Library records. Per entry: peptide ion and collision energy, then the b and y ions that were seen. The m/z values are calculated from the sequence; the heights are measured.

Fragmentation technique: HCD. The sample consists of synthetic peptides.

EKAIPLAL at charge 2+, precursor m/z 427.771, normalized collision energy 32
- [132.102,100] "y1"
- [203.139,50] "y2"
- [258.145,18] "b2"
- [270.163,4] "b5^2"
- [316.223,2] "y3"
- [329.182,25] "b3"
- [413.276,13] "y4"
- [442.266,24] "b4"
- [539.319,33] "b5"
- [652.403,20] "b6"
- [723.440,10] "b7"

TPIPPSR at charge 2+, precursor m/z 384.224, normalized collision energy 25
- [175.119,2] "y1"
- [199.108,17] "b2"
- [228.632,21] "y4^2"
- [285.174,3] "y5^2"
- [312.192,12] "b3"
- [333.700,8] "y6^2"
- [359.204,8] "y3"
- [456.257,100] "y4"
- [569.341,17] "y5"
- [666.393,4] "y6"

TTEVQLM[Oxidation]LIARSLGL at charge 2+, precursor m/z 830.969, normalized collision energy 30
- [132.102,8] "y1"
- [189.123,13] "y2"
- [203.103,37] "b2"
- [302.207,5] "y3"
- [332.145,87] "b3"
- [389.239,3] "y4"
- [431.214,43] "b4"
- [495.294,1] "y9^2"
- [545.341,47] "y5"
- [551.836,3] "y10^2"
- [559.272,20] "b5"
- [615.866,4] "y11^2"
- [616.378,100] "y6"
- [636.853,24] "b11^2"
- [672.356,20] "b6"
- [680.369,13] "b12^2"
- [729.462,55] "y7"
- [736.911,2] "b13^2"
- [765.421,2] "b14^2"
- [819.392,11] "b7"
- [842.546,53] "y8"
- [932.476,14] "b8"
- [989.581,62] "y9"
- [1045.560,8] "b9"
- [1102.665,56] "y10"
- [1116.597,3] "b10"
- [1230.724,52] "y11"
- [1272.698,8] "b11"
- [1329.792,15] "y12"
- [1359.730,8] "b12"
- [1458.835,8] "y13"

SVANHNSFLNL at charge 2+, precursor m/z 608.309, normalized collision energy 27
- [132.102,13] "y1"
- [187.108,22] "b2"
- [246.145,59] "y2"
- [359.229,9] "y3"
- [429.199,5] "b8^2"
- [485.741,11] "b9^2"
- [509.247,5] "b5"
- [623.290,10] "b6"
- [710.322,16] "b7"
- [857.390,64] "b8"
- [970.474,100] "b9"
- [1029.511,16] "y9"
- [1084.517,26] "b10"

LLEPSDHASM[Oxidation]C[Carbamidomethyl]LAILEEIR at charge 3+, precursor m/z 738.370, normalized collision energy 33
- [175.119,19] "y1"
- [227.175,100] "b2"
- [288.203,32] "y2"
- [356.218,17] "b3"
- [417.246,18] "y3"
- [546.288,34] "y4"
- [629.266,6] "b11^2"
- [659.372,73] "y5"
- [685.808,1] "b12^2"
- [772.456,55] "y6"
- [779.889,9] "y13^2"
- [837.403,5] "y14^2"
- [843.493,75] "y7"
- [863.426,1] "b8"
- [880.919,1] "y15^2"
- [898.932,9] "b16^2"
- [929.445,34] "y16^2"
- [956.578,10] "y8"
- [963.453,3] "b17^2"
- [993.967,5] "y17^2"
- [1050.509,1] "y18^2"
- [1097.493,3] "b10"
- [1116.608,10] "y9"
- [1257.524,3] "b11"
- [1263.644,3] "y10"
- [1350.676,7] "y11"
- [1421.713,5] "y12"
- [1441.645,1] "b13"

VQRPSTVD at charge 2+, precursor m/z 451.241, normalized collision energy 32
- [134.045,25] "y1"
- [228.134,6] "b2"
- [233.113,9] "y2"
- [335.188,6] "b6^2"
- [384.235,15] "b3"
- [518.246,4] "y5"
- [568.320,9] "b5"
- [669.368,100] "b6"
- [674.347,18] "y6"
- [768.436,11] "b7"
- [802.405,15] "y7"

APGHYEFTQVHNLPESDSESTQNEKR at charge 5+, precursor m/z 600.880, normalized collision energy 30
- [169.097,6] "b2"
- [175.119,20] "y1"
- [226.119,5] "b3"
- [303.214,24] "y2"
- [328.145,3] "b6^2"
- [337.683,5] "y5^2"
- [360.176,1] "y9^3"
- [363.178,8] "b4"
- [388.206,16] "y6^2"
- [401.680,2] "b7^2"
- [423.200,2] "b11^3"
- [431.723,61] "y7^2"
- [452.203,3] "b8^2"
- [461.214,15] "b12^3"
- [496.244,28] "y8^2"
- [502.894,16] "y13^3"
- [526.241,6] "b5"
- [531.260,10] "b14^3"
- [539.760,82] "y9^2"
- [546.299,31] "y4"
- [565.767,2] "b10^2"
- [574.274,2] "b15^3"
- [597.273,47] "y10^2"
- [624.289,9] "y16^3"
- [634.296,17] "b11^2"
- [640.789,80] "y11^2"
- [655.283,9] "b6"
- [674.358,28] "y5"
- [691.318,93] "b12^2"
- [705.311,19] "y12^2"
- [747.860,100] "b13^2"
- [753.837,51] "y13^2"
- [775.406,26] "y6"
- [782.703,8] "y20^3"
- [802.352,10] "b7"
- [810.379,11] "y14^2"
- [860.908,17] "b15^2"
- [862.438,48] "y7"
- [867.400,9] "y15^2"
- [904.424,6] "b16^2"
- [935.930,3] "y16^2"
- [961.937,7] "b17^2"
- [991.480,9] "y8"
- [1031.458,2] "b9"
- [1078.512,7] "y9"
- [1130.526,11] "b10"
- [1280.571,2] "y11"

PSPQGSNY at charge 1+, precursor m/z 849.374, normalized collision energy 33
- [185.092,7] "b2"
- [296.124,3] "y2"
- [410.203,11] "b4"
- [440.178,3] "y4"
- [554.257,9] "b6"
- [568.236,5] "y5"
- [665.289,100] "y6"
- [668.300,4] "b7"
- [752.321,11] "y7"

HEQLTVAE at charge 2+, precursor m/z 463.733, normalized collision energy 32
- [148.060,100] "y1"
- [219.098,72] "y2"
- [267.109,26] "b2"
- [305.153,13] "b5^2"
- [318.166,2] "y3"
- [395.167,33] "b3"
- [508.251,28] "b4"
- [609.299,37] "b5"
- [708.367,26] "b6"
- [779.405,9] "b7"

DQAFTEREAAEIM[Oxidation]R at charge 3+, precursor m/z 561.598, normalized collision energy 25
- [175.119,2] "y1"
- [244.093,35] "b2"
- [315.130,13] "b3"
- [435.238,2] "y3"
- [462.198,1] "b4"
- [496.253,4] "y8^2"
- [524.738,2] "b9^2"
- [560.774,6] "y9^2"
- [564.281,3] "y4"
- [611.298,30] "y10^2"
- [635.318,5] "y5"
- [684.832,51] "y11^2"
- [720.351,100] "y12^2"

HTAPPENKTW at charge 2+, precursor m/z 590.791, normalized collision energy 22
- [205.097,10] "y1"
- [239.114,100] "b2"
- [306.145,48] "y2"
- [310.151,60] "b3"
- [407.204,2] "b4"
- [434.240,6] "y3"
- [436.219,13] "y7^2"
- [438.222,18] "b8^2"
- [471.738,3] "y8^2"
- [488.746,69] "b9^2"
- [548.283,10] "y4"
- [633.299,20] "b6"
- [747.342,17] "b7"
- [774.378,7] "y6"
- [871.431,85] "y7"
- [875.437,34] "b8"
- [942.468,56] "y8"
- [976.485,2] "b9"
- [1043.516,16] "y9"

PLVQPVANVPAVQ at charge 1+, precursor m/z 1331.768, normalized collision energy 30
- [147.076,4] "y1"
- [211.144,23] "b2"
- [246.145,11] "y2"
- [310.213,28] "b3"
- [414.235,64] "y4"
- [438.271,91] "b4"
- [513.303,8] "y5"
- [535.324,16] "b5"
- [634.392,26] "b6"
- [705.429,36] "b7"
- [819.472,56] "b8"
- [894.504,13] "y9"
- [918.541,100] "b9"
- [1086.631,5] "b11"
- [1185.699,7] "b12"